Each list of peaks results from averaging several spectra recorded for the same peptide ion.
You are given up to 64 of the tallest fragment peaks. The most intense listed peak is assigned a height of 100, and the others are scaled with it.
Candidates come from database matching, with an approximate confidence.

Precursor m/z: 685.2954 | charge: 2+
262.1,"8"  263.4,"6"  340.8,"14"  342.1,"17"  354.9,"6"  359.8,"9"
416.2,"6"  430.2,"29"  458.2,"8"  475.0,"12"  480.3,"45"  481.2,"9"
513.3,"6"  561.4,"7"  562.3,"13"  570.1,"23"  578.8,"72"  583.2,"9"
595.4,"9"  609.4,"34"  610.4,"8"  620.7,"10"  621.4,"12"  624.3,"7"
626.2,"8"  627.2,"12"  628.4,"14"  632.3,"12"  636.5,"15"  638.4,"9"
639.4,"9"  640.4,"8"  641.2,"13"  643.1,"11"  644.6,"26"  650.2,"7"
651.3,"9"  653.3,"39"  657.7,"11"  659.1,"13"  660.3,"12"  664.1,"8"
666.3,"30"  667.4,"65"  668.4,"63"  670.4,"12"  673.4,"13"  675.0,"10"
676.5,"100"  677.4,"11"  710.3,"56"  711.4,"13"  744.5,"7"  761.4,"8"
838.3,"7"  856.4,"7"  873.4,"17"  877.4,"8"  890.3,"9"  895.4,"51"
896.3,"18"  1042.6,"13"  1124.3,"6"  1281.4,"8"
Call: VNNM(ox)GQTESM(ox)AR [0.99]
Elemental formula: C51H88N18O22S2
Theoretical neutral mass: 1368.5762 Da
Bond coverage: 8 of 11
From protein: UPF0653 protein C607.02c (SPAC607.02c, Q9US15)
Residues: 196-207
Taxon: Schizosaccharomyces pombe
Order not shown by the fragments: V1-N2, S9-M10, A11-R12
Fragment matches: b4-17 458.2; y4 480.3; y4 M+1 481.2; y10^2+ 578.8; y5 609.4; y5 M+1 610.4; precursor-18^2+ 676.5; y6 710.3; y6 M+1 711.4; b7-17 744.5; b7 761.4; y7 838.3; b8-17 873.4; y8-18 877.4; b8 890.3; y8 895.4; y8 M+1 896.3; y9 1042.6; b10 1124.3

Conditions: In terms of species, the sample is from Schizosaccharomyces pombe. Fragmentation technique: CID. Low-resolution MS/MS; allow 0.5 m/z on fragment masses.